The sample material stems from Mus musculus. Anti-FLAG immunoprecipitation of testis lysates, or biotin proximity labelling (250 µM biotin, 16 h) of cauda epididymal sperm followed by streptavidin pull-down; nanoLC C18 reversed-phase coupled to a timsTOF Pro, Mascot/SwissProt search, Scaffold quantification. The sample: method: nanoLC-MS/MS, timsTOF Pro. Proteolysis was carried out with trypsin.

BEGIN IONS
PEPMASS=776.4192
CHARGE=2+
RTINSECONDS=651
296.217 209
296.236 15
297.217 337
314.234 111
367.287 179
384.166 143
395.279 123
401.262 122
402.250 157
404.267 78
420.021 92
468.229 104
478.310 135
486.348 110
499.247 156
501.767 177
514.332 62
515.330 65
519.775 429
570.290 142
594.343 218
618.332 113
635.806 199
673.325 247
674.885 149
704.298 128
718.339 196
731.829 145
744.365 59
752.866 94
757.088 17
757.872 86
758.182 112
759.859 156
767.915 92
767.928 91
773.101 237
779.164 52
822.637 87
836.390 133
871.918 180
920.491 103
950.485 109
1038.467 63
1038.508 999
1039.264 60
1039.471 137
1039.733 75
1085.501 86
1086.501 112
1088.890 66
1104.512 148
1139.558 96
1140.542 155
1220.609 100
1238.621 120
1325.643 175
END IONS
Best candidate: LLSVTPTSE(+57.02)GYSIK
Confidence: 35%
Observed mass: 1550.824 Da
Fragment matches:
- y9+, 1038.51
- y12+, 1325.64
- y10++, 570.29
- y11+, 1238.62
- y11-H2O+, 1220.61
- y10+, 1139.56
- parent-NH3++, 767.92
- b5+, 514.33